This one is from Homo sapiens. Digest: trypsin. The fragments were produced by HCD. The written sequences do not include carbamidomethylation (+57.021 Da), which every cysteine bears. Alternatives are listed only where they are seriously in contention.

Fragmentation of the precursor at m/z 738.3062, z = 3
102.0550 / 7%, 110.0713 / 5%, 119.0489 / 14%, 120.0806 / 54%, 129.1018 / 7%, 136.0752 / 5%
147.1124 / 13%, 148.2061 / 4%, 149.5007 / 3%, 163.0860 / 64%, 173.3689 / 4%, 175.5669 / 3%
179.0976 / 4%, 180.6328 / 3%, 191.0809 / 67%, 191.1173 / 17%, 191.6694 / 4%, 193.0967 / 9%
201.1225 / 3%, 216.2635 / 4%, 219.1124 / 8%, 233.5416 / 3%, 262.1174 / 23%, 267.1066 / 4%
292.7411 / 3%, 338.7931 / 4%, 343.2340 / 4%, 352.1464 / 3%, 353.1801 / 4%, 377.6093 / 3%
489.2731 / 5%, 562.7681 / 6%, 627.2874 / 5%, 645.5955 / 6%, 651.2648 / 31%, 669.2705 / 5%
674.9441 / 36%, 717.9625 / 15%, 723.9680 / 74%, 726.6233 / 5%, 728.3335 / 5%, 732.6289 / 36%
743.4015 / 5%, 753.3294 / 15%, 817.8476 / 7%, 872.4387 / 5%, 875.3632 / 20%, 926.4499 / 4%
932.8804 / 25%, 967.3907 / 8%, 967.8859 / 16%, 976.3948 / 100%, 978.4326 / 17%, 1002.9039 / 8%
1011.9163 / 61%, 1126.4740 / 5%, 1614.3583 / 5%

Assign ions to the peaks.
E immonium = 102.0550, H immonium = 110.0713, F immonium = 120.0806, y1-H2O = 129.1018, y1 = 147.1124, a1 = 163.0860, b1 = 191.0809, b2 = 262.1174, internal EH = 267.1066, y3 = 343.2340, y11^2 = 562.7681, y12^2 = 627.2874, y18^3 = 651.2648, y19^3 = 674.9441, precursor-NH3^3 = 732.6289, y8 = 743.4015, y14^2 = 753.3294, y15^2 = 817.8476, y9 = 872.4387, y16^2 = 875.3632, y17^2 = 932.8804, y18-H2O^2 = 967.3907, y18-NH3^2 = 967.8859, y18^2 = 976.3948, y19-H2O^2 = 1002.9039, y19^2 = 1011.9163

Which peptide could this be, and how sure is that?
[Carbamyl]-FASDDEHDEHDENGATGPVK
Confidence: very high, 99%